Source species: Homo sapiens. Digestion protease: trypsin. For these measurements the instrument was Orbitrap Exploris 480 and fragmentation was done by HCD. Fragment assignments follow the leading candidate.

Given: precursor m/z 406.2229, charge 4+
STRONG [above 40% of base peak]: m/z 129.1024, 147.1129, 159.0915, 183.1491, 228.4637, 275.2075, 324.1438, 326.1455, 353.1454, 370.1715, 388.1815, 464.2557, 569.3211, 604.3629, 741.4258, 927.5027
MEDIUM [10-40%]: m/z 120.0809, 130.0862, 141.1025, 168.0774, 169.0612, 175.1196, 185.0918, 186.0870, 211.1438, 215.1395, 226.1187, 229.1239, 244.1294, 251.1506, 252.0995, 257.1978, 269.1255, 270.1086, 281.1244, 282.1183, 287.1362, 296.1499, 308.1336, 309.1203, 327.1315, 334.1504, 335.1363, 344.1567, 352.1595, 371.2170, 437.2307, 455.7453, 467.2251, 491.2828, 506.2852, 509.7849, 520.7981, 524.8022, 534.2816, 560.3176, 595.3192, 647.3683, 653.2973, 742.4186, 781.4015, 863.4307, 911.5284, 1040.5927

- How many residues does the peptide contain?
  Residue count: 14.

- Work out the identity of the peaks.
  y1 +K 147.1129; y2 +K 275.2075; y4 +TD 491.2828; y5 +L 604.3629; y6 +H 741.4258; y6^2 371.2170; y7 +W 927.5027; y7^2 464.2557; y8 +I 1040.5927; y8^2 520.7981; y9^2 +P 569.3211; b2 +QG 186.0870; b3 +T 287.1362; b4 +T 388.1815; y1-H2O 129.1024; y1-NH3 130.0862; y2-H2O 257.1978; y7-NH3^2 455.7453; y9-H2O^2 560.3176; b2-H2O 168.0774; b2-NH3 169.0612; b3-H2O 269.1255; b3-NH3 270.1086; b4-H2O 370.1715; b5-H2O 467.2251; internal PI-CO 183.1491; internal PI 211.1438; internal LT 215.1395; internal DK 244.1294; internal HL 251.1506; internal WH-CO 296.1499; internal WH 324.1438; internal IWH 437.2307; internal PIWH 534.2816; internal PIWHL 647.3683; imm W 159.0915

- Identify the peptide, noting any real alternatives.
  QGTTPPIWHLTDKK [very strong, 99%]